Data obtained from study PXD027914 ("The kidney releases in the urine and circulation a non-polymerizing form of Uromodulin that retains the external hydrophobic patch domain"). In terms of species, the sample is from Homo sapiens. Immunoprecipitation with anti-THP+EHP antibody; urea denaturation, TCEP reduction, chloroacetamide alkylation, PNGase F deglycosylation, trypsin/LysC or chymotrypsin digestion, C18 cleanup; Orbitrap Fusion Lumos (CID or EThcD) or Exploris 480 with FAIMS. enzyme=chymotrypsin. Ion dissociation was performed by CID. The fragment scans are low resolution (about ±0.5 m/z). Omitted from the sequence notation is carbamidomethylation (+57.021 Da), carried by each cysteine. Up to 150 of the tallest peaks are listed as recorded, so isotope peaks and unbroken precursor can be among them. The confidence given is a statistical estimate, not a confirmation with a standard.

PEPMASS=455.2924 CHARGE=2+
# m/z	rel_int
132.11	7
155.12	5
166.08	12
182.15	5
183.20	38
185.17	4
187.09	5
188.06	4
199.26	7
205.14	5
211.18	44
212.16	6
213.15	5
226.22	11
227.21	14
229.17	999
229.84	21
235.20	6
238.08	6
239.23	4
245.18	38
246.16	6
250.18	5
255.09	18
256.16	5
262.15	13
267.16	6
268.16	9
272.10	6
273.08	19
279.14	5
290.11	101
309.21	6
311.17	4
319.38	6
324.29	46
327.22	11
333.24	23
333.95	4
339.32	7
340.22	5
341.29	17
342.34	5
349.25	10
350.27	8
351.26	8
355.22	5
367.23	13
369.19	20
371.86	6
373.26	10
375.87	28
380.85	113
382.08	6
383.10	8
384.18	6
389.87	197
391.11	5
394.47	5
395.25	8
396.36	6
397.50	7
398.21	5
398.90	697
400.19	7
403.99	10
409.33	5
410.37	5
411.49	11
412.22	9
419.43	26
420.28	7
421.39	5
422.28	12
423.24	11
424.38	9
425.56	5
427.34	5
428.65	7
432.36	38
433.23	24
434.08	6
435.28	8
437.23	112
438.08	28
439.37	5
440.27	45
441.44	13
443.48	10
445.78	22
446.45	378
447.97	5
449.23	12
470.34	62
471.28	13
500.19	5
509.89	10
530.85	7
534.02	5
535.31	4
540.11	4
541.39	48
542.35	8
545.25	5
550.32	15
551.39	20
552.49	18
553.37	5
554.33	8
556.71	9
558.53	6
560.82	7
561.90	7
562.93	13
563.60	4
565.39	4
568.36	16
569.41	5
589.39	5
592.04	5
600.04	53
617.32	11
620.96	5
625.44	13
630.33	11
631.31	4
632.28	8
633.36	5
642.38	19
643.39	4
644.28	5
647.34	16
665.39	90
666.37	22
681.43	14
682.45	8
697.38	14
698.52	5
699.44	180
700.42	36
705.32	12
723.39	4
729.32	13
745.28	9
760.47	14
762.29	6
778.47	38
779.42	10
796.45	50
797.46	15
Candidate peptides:
1. LPGTAPKLL: 0.98
Mods: none
Elemental formula: C43H76N10O11
Matched intensity: 46%
Order not shown by the fragments: G3-T4, P6-K7
Peak labels: a2 = 183.20, b2 = 211.18, y2 = 245.18, b4 = 369.19, b8-H2O++ = 380.85, b8++ or y8-H2O++ = 389.87, y8++ = 398.90, b5 = 440.27, b5 isotope = 441.44, parent-H2O++ = 446.45, y4 = 470.34, y4 isotope = 471.28, y5 = 541.39, y5 isotope = 542.35, b7 = 665.39, b7 isotope = 666.37, y7 = 699.44, y7 isotope = 700.42, y8 = 796.45, y8 isotope = 797.46